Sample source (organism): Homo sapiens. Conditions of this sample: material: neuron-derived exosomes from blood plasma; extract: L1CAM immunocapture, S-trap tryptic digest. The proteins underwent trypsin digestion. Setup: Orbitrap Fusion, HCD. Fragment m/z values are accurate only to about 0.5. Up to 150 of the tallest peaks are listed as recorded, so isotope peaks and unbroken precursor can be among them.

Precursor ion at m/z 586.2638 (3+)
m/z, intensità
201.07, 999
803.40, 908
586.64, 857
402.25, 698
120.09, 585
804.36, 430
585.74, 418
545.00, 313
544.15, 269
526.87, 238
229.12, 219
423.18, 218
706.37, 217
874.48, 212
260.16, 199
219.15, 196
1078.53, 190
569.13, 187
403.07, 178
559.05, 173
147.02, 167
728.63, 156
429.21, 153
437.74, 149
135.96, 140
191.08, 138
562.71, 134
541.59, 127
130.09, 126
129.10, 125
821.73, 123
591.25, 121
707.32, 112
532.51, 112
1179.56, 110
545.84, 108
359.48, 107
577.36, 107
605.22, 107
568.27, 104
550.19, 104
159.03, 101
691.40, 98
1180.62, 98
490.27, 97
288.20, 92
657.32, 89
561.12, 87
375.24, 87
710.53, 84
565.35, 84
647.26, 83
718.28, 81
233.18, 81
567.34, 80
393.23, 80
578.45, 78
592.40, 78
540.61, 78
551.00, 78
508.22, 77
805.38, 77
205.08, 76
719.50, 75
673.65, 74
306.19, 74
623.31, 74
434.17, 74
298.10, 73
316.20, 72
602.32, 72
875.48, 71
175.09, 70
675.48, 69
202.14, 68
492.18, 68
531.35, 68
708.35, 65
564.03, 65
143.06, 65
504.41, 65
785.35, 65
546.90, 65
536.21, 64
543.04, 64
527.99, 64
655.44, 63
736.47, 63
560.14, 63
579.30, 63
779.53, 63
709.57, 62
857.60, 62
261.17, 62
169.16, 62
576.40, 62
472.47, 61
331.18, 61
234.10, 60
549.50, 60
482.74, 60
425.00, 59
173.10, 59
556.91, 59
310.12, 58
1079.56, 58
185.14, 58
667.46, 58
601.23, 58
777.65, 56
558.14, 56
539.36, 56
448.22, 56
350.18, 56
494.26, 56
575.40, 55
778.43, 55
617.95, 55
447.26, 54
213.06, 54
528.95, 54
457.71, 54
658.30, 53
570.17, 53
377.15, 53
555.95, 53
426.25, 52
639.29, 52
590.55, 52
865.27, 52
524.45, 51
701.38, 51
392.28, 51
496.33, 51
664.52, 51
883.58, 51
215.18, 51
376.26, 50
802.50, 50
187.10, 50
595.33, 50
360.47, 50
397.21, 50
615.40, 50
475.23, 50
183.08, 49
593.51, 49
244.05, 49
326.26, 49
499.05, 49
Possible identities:
1. DISMMTGFAPDTDDLK, near certain
Modifications: none
Chemical formula: C74H117N17O28S2
Backbone bonds with an ion: 14 of 15
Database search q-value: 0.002
From protein: Complement C3 (C3, P01024)
Residues: 1404-1419
Protein's organism: Homo sapiens
Order not fixed by the main ion series: G7-F8
Peak annotations: y1+ +K at 147.02; y2+ +L at 260.16; y3+ +D at 375.24; y4+ +D at 490.27; y5+ +T at 591.25; y6+ +D at 706.37; y7+ +P at 803.40; y7++ at 402.25; y8+ +A at 874.48; y8++ at 437.74; y10+ +GF at 1078.53; y11+ +T at 1179.56; y15++ at 821.73; b2+ +DI at 229.12; b3+ +S at 316.20; b4+ +M at 447.26; y1-H2O+ at 129.10; y1-NH3+ at 130.09; y7-H2O+ at 785.35; b7-H2O+ at 718.28; a2+ at 201.07; a3+ at 288.20; Imm-F at 120.09; y6+ iso1 at 707.32; y7+ iso1 at 804.36; y8+ iso1 at 875.48; y10+ iso1 at 1079.56; y11+ iso1 at 1180.62